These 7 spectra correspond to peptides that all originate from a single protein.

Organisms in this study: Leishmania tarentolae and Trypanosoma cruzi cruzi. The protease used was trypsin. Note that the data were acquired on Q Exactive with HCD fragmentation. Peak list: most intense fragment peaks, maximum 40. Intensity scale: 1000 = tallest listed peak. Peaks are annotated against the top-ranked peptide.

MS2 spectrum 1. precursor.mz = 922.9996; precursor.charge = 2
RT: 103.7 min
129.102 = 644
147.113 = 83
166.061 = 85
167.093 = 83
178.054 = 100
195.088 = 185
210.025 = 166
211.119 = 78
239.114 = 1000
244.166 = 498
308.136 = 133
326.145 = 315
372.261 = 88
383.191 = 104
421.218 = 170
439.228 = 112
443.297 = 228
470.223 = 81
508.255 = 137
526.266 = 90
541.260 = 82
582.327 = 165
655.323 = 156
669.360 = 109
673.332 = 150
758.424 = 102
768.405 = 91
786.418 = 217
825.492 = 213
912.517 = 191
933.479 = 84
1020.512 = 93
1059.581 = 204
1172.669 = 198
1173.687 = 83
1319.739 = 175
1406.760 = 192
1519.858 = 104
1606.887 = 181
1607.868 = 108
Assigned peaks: 129.102 y1-H2O; 147.113 y1; 211.119 a2; 239.114 b2; 244.166 y2; 308.136 b3-H2O; 326.145 b3; 372.261 y3; 383.191 PAVD internal; 421.218 b4-H2O; 439.228 b4; 443.297 y4; 508.255 b5-H2O; 526.266 b5; 582.327 PAVDAK internal; 655.323 b6-H2O; 673.332 b6; 758.424 a7; 768.405 b7-H2O; 786.418 b7; 825.492 y8; 912.517 y9; 933.479 b8; 1020.512 b9; 1059.581 y10; 1172.669 y11; 1319.739 y12; 1406.760 y13; 1519.858 y14; 1606.887 y15
Best hit: THSLSFLFSPAVDAKPK, high

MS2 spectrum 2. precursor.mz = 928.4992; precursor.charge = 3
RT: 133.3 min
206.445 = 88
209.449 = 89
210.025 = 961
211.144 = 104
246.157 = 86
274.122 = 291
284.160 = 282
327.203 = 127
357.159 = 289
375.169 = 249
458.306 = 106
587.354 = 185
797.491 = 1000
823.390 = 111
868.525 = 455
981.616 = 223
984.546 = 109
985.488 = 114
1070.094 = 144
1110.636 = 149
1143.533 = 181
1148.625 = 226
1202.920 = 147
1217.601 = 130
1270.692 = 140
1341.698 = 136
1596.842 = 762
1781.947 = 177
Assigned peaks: 211.144 PL internal; 274.122 b2; 357.159 b3-H2O; 375.169 b3; 458.306 y4; 587.354 y5; 797.491 y7; 868.525 y8; 981.616 y9; 985.488 b20-NH3 2+; 1110.636 y10; 1148.625 y23 2+; 1270.692 y11; 1341.698 y12; 1596.842 y15; 1781.947 y17
Best hit: LC(cam)TLSATAALGKPSAAC(cam)ELAPLEAVIR, high

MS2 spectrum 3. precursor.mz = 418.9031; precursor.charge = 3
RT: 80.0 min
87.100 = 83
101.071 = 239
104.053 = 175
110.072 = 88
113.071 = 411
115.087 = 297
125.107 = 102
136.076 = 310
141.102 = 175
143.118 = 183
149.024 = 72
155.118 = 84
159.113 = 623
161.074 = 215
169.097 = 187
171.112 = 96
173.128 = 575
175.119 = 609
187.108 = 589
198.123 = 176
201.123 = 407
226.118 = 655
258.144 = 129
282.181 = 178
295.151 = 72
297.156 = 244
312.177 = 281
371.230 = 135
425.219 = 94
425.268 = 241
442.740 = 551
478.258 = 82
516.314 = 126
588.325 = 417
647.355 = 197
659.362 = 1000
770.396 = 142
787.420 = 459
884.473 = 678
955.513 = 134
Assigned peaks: 101.071 immonium Q; 110.072 immonium H; 136.076 immonium Y; 141.102 AP-CO internal; 143.118 VA-CO internal; 159.113 SV-CO internal; 169.097 AP internal; 171.112 VA internal; 173.128 a2; 175.119 y1; 187.108 SV internal; 198.123 PQ-CO internal; 201.123 b2; 226.118 PQ internal; 258.144 SVA internal; 282.181 b3-H2O; 295.151 y2-NH3; 297.156 APQ internal; 312.177 y2; 371.230 b4; 442.740 y7 2+; 478.258 y8 2+; 588.325 y4; 659.362 y5; 770.396 y6-NH3; 787.420 y6; 884.473 y7; 955.513 y8
Best hit: LSVAPQAYLHR, high

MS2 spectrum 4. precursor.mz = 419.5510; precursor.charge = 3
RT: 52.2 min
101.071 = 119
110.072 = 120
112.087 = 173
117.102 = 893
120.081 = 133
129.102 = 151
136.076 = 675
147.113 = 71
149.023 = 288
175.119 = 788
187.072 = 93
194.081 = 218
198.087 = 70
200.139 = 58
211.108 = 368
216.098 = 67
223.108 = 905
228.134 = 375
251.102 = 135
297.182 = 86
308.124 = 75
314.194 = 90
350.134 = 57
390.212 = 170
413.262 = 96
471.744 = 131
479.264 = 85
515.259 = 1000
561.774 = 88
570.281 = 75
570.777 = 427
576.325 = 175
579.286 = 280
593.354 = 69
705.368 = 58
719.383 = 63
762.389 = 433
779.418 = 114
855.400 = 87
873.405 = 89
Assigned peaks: 101.071 immonium Q; 112.087 immonium R-NH3; 136.076 immonium Y; 175.119 y1; 187.072 GE internal; 198.087 QS-H2O internal; 200.139 a2; 211.108 b2-NH3; 216.098 QS internal; 223.108 SY-CO internal; 228.134 b2; 251.102 SY internal; 297.182 y4 2+; 308.124 SYG internal; 314.194 y2-NH3; 350.134 YGE internal; 390.212 y6 2+; 413.262 y3-NH3; 471.744 y7 2+; 515.259 y8 2+; 570.281 y9-H2O 2+; 570.777 y9-NH3 2+; 576.325 y4-NH3; 579.286 y9 2+; 593.354 y4; 705.368 y5-NH3; 762.389 y6-NH3; 779.418 y6
Best hit: VQSYGEYVRR, high

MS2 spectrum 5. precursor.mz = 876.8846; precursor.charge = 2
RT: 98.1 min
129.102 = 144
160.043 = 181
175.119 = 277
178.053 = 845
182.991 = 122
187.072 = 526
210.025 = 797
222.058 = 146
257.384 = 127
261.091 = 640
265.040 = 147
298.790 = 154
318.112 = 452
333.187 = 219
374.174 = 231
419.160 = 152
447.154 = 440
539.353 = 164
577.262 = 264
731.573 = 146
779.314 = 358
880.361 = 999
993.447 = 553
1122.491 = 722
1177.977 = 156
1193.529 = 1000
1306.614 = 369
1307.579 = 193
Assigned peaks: 175.119 y1; 187.072 b2; 261.091 EM internal; 318.112 b3; 333.187 y3; 374.174 MEI internal; 419.160 a4; 447.154 b4; 577.262 y5; 779.314 y7; 880.361 y8; 993.447 y9; 1122.491 y10; 1193.529 y11; 1306.614 y12
Best hit: GEMEIAEITSDEDASR, high

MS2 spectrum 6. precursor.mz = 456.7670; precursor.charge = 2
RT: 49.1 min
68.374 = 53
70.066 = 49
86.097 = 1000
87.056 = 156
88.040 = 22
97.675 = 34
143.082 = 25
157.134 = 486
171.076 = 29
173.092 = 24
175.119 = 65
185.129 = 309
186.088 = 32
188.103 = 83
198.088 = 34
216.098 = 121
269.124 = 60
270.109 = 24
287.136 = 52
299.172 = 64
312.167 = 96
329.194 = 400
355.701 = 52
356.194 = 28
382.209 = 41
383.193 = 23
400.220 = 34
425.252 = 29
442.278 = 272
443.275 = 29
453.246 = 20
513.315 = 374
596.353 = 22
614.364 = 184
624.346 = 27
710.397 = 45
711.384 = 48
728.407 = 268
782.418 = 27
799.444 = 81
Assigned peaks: 70.066 immonium P; 86.097 immonium L/I; 87.056 immonium N; 157.134 a2; 173.092 TA internal; 175.119 y1; 185.129 b2; 186.088 AN internal; 188.103 NT-CO internal; 198.088 NT-H2O internal; 216.098 NT internal; 269.124 ANT-H2O internal; 287.136 ANT internal; 299.172 b3; 312.167 y3-NH3; 329.194 y3; 355.701 y7-H2O 2+; 356.194 y7-NH3 2+; 382.209 b4-H2O; 383.193 b4-NH3; 400.220 b4; 425.252 y4-NH3; 442.278 y4; 453.246 b5-H2O; 513.315 y5; 596.353 y6-H2O; 614.364 y6; 710.397 y7-H2O; 711.384 y7-NH3; 728.407 y7; 782.418 y8-NH3; 799.444 y8
Best hit: LANTALPGR, high

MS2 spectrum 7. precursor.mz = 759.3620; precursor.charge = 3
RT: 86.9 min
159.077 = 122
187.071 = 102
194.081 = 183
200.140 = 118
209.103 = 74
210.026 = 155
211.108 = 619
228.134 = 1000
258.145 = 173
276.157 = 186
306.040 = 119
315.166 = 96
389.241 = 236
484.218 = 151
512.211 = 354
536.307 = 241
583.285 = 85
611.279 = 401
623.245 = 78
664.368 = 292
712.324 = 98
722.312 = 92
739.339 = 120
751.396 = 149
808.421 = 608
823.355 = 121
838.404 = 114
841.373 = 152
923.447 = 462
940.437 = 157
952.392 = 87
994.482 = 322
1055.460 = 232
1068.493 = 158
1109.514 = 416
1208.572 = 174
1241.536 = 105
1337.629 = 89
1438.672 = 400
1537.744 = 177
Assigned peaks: 159.077 DA-CO internal; 187.071 DA internal; 200.140 a2; 209.103 AH internal; 211.108 b2-NH3; 228.134 b2; 258.145 y2-H2O; 276.157 y2; 315.166 b3; 389.241 y3; 536.307 y4; 664.368 y6; 722.312 b7-NH3; 739.339 b7; 751.396 y7; 808.421 y8; 838.404 b8; 923.447 y9; 994.482 y10; 1068.493 b10; 1109.514 y11; 1208.572 y12; 1337.629 y13; 1438.672 y14; 1537.744 y15
Best hit: VQSTDAHVTEVDADGSGAFLEK, high

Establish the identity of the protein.
TRUD domain-containing protein (LtaPh_1112700, A0A640KAZ6, Leishmania tarentolae).

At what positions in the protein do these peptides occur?
LANTALPGR (12-20), LCTLSATAALGKPSAACELAPLEAVIR (52-78), VQSTDAHVTEVDADGSGAFLEK (79-100), VQSYGEYVRR (135-144), LSVAPQAYLHR (239-249), GEMEIAEITSDEDASR (430-445), THSLSFLFSPAVDAKPK (483-499).

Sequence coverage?
Of 618 residues, they cover 112 (18%).